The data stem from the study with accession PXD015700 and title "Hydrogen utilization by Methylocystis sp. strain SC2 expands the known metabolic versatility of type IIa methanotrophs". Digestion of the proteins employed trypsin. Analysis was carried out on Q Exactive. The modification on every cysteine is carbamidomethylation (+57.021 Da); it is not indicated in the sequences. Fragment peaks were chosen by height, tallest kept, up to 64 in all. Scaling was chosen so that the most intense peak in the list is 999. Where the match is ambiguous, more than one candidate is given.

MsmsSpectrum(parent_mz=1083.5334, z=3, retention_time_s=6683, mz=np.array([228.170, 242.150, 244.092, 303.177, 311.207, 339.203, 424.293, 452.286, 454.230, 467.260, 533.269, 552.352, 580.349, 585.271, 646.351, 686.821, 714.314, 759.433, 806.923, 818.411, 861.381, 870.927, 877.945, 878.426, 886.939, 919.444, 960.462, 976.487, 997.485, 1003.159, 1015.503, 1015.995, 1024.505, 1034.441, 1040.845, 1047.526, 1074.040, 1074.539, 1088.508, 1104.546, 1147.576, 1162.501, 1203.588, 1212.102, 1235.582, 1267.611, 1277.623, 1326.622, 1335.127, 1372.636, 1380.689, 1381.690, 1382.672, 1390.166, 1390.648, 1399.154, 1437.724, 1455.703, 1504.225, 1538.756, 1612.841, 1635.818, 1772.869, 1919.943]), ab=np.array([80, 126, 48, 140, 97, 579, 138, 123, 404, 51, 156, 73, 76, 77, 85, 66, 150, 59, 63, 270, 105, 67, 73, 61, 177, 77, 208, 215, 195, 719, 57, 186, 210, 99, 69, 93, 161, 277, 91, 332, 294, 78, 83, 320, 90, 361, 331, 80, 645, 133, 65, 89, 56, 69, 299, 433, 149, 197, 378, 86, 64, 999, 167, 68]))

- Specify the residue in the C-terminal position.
  The residue is arginine (R).

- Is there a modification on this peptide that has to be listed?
  None.

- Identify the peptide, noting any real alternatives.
  * AGLPLQDMEFVQFHPTGIYGAGCLITEGAR | 99%

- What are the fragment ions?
  242.150 -> b3, 244.092 -> int(QD), 303.177 -> y3, 311.207 -> a4, 339.203 -> b4, 424.293 -> a5, 452.286 -> b5, 454.230 -> int(PLQD), 533.269 -> y5, 552.352 -> a6, 580.349 -> b6, 585.271 -> int(PLQDM), 646.351 -> y6, 714.314 -> int(PLQDME), 759.433 -> y7, 818.411 -> y16++, 878.426 -> y17-NH3++, 886.939 -> y17++, 976.487 -> y9, 1003.159 -> y27+++, 1015.503 -> y19-H2O++, 1015.995 -> y19-NH3++, 1024.505 -> y19++, 1040.845 -> y28+++, 1047.526 -> y10, 1074.040 -> y20++, 1074.539 -> y20++ M+1, 1104.546 -> y11, 1147.576 -> y21++, 1203.588 -> y22-NH3++, 1212.102 -> y22++, 1267.611 -> y12, 1277.623 -> y23++, 1326.622 -> y24-NH3++, 1335.127 -> y24++, 1380.689 -> y13, 1381.690 -> y13 M+1, 1390.166 -> y25-H2O++, 1390.648 -> y25-NH3++, 1399.154 -> y25++, 1437.724 -> y14, 1455.703 -> y26++, 1504.225 -> y27++, 1538.756 -> y15, 1635.818 -> y16, 1772.869 -> y17, 1919.943 -> y18